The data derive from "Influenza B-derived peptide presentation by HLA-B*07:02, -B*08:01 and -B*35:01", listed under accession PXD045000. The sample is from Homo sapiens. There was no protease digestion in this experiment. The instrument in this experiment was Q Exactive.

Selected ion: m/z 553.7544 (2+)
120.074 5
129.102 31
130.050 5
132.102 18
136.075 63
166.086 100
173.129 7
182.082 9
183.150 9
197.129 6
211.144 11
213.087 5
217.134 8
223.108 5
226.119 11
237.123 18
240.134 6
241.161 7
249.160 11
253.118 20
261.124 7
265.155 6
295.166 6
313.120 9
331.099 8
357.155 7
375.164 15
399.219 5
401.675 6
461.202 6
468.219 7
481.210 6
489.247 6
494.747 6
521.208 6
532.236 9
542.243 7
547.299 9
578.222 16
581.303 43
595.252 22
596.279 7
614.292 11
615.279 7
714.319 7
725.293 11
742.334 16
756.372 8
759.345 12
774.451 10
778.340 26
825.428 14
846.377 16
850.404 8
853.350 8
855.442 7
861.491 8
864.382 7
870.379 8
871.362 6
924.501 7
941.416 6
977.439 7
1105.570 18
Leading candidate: NPYYGFQAF
Match probability: 0.99
Other candidates: nothing close
Formula: C55H67N11O14
Calculated mass: 1105.4869 Da
Precursor error: +6.6 ppm
Intensity explained: 38%
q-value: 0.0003
Source protein: Polyamine-transporting ATPase 13A2 (ATP13A2, Q9NQ11)
Neutral mass: 1105.494 Da
Residues the ladder does not order: N1-Y3, Y4-G5
Fragment assignments: 136.075 [imm(Y)] | 166.086 [y1] | 237.123 [y2] | 357.155 [b3-H2O] | 375.164 [b3] | 481.210 [PYYG internal] | 521.208 [b4-NH3] | 578.222 [b5-NH3] | 595.252 [b5] | 725.293 [b6-NH3] | 742.334 [b6] | 853.350 [b7-NH3] | 870.379 [b7] | 941.416 [b8]